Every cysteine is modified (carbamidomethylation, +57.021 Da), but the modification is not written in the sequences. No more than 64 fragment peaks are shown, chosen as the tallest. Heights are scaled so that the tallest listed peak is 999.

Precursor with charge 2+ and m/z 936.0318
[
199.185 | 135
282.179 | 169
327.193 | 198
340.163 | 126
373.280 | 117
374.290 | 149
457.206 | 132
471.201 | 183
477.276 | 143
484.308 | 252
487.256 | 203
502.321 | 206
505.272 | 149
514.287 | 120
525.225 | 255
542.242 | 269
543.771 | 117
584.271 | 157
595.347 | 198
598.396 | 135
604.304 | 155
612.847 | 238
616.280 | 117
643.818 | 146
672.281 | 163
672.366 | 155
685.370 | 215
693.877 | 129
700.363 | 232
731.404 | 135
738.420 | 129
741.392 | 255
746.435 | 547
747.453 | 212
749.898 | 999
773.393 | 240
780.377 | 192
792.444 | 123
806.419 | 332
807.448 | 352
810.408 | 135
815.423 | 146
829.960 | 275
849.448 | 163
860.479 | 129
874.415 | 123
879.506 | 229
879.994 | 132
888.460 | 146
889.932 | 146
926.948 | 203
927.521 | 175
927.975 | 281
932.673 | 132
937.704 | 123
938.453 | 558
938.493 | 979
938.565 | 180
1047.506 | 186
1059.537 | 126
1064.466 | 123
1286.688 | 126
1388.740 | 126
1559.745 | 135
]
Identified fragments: 282.179 b3-H2O; 373.280 y3; 484.308 b5; 487.256 PFEI internal; 502.321 y4; 685.370 b12++; 741.392 b13-NH3++; 746.435 y6; 749.898 b13++; 829.960 y14++; 860.479 y7; 879.506 y15++; 927.521 precursor-NH3++
Sequence: LVSLALEERNPFEIIK
P(correct): 0.90
Mods: none
Calculated monoisotopic mass: 1870.0564 Da
Precursor error: -3.9 ppm
Cleavages seen: 7 of 15
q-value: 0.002
Observed mass: 1870.049 Da

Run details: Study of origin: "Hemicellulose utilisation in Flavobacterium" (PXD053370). Organism: Flavobacterium sp. F52. The sample: material: whole cells; medium: minimal A medium with glucose. Proteins were proteolysed with trypsin. Run on Orbitrap Fusion.